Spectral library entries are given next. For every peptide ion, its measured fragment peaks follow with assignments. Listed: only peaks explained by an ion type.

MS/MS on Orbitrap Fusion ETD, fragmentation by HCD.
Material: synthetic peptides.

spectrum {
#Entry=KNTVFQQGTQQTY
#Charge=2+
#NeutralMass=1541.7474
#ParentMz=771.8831
# mass,Rel. Int.,label
101.071,299,imm(Q)
120.081,100,imm(F)
136.076,682,imm(Y)
182.081,584,y1
212.103,106,int. TQ-H2O
230.113,248,int. TQ
243.146,291,b2
257.125,307,int. QQ
265.119,106,y2-H2O
276.134,98,int. FQ
283.128,999,y2
344.191,187,b3
393.175,474,y3-H2O
394.165,101,y3-NH3
404.191,191,int. FQQ
411.188,91,y3
415.194,224,int. QQGT
425.251,244,b4-H2O
443.261,525,b4
557.783,111,b10-H2O^2
572.314,100,b5-H2O
590.329,491,b5
630.823,186,b11^2
679.308,95,y6-H2O
681.344,97,b12^2
718.392,428,b6
763.369,111,prec-NH3^2
825.376,101,y7
828.432,97,b7-H2O
829.420,177,b7-NH3
846.452,431,b7
986.504,201,b9-H2O
1004.518,475,b9
1114.557,169,b10-H2O
1115.543,93,b10-NH3
1132.574,642,b10
1243.602,96,b11-NH3
1260.630,280,b11
}
Posterior probability: 99%